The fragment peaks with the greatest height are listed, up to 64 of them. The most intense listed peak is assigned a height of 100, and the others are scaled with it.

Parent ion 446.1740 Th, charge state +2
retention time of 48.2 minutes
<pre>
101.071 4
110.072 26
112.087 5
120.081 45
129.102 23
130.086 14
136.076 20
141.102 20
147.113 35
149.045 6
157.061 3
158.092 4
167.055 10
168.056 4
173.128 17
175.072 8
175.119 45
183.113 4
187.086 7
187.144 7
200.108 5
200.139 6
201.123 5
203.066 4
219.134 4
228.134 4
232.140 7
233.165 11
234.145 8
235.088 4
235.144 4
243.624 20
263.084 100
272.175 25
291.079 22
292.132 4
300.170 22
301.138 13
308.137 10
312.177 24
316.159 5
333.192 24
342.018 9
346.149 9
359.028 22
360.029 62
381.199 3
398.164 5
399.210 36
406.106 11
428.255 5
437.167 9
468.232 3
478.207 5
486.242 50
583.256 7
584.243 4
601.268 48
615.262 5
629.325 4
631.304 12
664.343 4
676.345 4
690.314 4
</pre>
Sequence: C(+39.99)FDSSHR, fair
Neutral mass: 890.333 Da
Fragment assignments: y1 +R = 175.119, y2 +H = 312.177, y3 +S = 399.210, y4 +S = 486.242, y4(2+) = 243.624, y5 +D = 601.268, y5(2+) = 301.138, b2 +C(+39.99)F = 291.079, b3 +D = 406.106, y1-17 = 158.092, y3-18 = 381.199, y4-18 = 468.232, y5-18 = 583.256, y5-17 = 584.243, y5-18(2+) = 292.132, a2 = 263.084, p-18(2+) = 437.167, SS-18 internal = 157.061, SS internal = 175.072, DS internal = 203.066, H immonium = 110.072, R-17 immonium = 112.087, F immonium = 120.081

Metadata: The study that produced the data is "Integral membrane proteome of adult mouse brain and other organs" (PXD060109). Sample organism: Mus musculus. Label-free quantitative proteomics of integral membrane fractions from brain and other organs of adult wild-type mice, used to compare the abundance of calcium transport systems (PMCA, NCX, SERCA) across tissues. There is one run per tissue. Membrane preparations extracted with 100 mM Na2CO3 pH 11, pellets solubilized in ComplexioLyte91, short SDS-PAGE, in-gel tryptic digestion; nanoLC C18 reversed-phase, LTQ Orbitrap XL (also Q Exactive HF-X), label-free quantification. Recorded for this sample: genotype: wild type; material: intestine; extract: integral membrane fraction (carbonate-extracted); time: adult. Digest: trypsin.